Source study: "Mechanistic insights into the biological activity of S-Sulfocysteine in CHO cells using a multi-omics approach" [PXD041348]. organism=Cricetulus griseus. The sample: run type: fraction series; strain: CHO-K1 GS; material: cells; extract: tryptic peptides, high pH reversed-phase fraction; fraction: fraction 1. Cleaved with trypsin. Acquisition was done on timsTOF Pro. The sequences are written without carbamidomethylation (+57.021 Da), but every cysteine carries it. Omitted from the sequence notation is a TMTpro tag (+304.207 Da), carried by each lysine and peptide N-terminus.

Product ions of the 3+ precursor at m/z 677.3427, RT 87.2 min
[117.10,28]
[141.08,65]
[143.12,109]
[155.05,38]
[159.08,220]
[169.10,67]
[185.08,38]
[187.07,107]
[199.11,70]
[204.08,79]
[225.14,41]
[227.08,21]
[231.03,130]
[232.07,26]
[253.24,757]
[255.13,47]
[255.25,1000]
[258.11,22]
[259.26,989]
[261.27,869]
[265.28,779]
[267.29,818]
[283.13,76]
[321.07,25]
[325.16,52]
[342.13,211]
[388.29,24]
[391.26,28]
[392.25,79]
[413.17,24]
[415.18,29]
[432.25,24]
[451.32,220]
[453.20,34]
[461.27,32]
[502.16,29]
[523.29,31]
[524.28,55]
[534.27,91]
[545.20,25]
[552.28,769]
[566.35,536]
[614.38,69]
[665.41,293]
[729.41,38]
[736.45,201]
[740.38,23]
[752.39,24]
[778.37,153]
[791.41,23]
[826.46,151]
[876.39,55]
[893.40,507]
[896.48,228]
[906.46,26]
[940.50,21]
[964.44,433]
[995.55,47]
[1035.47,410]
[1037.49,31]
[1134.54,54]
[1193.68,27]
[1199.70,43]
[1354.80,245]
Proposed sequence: SCPEDAAVCAVDK (0.99)
Modified residues: only the fixed ones; Elemental formula: C72[13C]14H142N18[15N]4O29S2; Error: -2.1 ppm; Intensity explained: 37%; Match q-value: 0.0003; Residues whose order the peaks leave open: P3-E4
Fragment ions: {"y1": 451.32, "y2": 566.35, "y3": 665.41, "y4": 736.45, "y5": 896.48, "y6": 995.55, "b1": 392.25, "b2": 552.28, "b4": 778.37, "b5": 893.40, "b6": 964.44, "b7": 1035.47, "b8": 1134.54, "b2-H2O": 534.27, "a2": 524.28, "int. PED": 342.13, "int. PEDA": 413.17, "int. CPED": 502.16}